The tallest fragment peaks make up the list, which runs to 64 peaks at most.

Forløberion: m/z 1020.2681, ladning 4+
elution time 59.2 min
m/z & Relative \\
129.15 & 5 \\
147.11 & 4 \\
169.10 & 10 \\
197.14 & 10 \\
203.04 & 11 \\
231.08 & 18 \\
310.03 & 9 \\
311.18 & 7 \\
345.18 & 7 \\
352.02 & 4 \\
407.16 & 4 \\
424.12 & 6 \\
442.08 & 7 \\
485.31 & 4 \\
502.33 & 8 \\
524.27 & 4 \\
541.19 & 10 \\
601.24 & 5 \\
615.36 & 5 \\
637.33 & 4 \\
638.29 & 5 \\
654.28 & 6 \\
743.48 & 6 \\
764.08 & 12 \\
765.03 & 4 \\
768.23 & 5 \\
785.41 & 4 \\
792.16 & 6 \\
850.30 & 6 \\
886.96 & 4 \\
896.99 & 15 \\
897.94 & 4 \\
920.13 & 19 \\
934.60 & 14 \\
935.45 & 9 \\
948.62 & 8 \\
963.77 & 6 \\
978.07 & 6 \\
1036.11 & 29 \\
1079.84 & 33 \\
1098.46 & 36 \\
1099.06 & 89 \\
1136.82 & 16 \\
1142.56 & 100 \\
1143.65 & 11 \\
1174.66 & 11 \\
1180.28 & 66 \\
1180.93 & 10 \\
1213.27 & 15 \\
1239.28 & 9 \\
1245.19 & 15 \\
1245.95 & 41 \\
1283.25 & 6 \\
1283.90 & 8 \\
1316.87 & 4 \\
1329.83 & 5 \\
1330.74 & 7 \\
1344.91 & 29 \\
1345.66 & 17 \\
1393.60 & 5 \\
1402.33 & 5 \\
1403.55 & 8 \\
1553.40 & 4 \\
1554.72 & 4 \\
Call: TENPVLMGMSSQN[Deamidated]GQLRGPLKPSAGPGGGGTQTQQINQLK
P(correct): 0.70
Also possible: TENPVLMGMSSQNGQ[Deamidated]LRGPLKPSAGPGGGGTQTQQINQLK (prob. 0.10)
The doubt is over which residue is modified.
Neutral mass: 4077.043 Da
Explained peaks for the leading candidate: 147.11: y1; 502.33: y4; 615.36: y5; 743.48: y6; 601.24: y10++; 764.08: y15++; 920.13: y19++; 978.07: y29+++; 1553.40: y31++; 1036.11: y31+++; 1079.84: y32+++; 1098.46: y33+++; 1142.56: y34+++; 1180.28: y35+++; 231.08: b2; 345.18: b3; 442.08: b4; 541.19: b5; 654.28: b6; 785.41: b7; 129.15: y1-H2O; 485.31: y4-NH3; 424.12: b4-H2O; 524.27: b5-NH3; 637.33: b6-NH3; 1239.28: b24-H2O++; 203.04: a2; 896.99: y27+++ or b27-H2O+++; 1344.91: y27++ or b27-H2O++

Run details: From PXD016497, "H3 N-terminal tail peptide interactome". Organism: Xenopus laevis. Conditions of this sample: material: egg extract; extract: biotinylated H3.3 N-terminal tail peptide pull-down, streptavidin beads. Digestion was done with trypsin. Acquisition: HCD on Orbitrap Fusion. Low-resolution MS/MS; allow 0.5 m/z on fragment masses.